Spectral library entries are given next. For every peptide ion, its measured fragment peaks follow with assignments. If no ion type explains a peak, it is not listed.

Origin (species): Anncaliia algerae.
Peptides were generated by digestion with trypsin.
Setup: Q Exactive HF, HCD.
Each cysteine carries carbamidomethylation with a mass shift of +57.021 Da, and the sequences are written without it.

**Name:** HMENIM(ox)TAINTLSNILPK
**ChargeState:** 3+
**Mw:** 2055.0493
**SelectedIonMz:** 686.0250
Mass,INTENSITY,Ion
110.0715,32,imm. H
129.1024,78,y1-H2O
130.0862,20,y1-NH3
147.1128,42,y1
173.1289,11,internal LS-CO
183.1125,10,internal LS-H2O
201.1234,11,internal LS
202.0818,9,internal SN
216.0980,25,internal NT
226.1545,26,y2-H2O
228.1335,25,internal NI
244.1660,100,y2
269.1063,17,b2
315.1660,29,internal LSN
329.1831,9,internal INT
357.2495,20,y3
386.6573,42,b6++
428.1780,51,b7-H2O++
428.2476,16,internal LSNI
437.1822,19,b7++
463.6962,25,b8-H2O++
512.1900,26,b4
625.2722,74,b5
671.4072,34,y6
772.3144,16,b6
784.4860,13,y7
855.3547,20,b7-H2O
873.3582,20,b7
926.3799,13,b8-H2O
944.3964,19,b8
999.5790,31,y9
1095.6401,9,y10-NH3
1112.6609,13,y10
Certainty: almost certain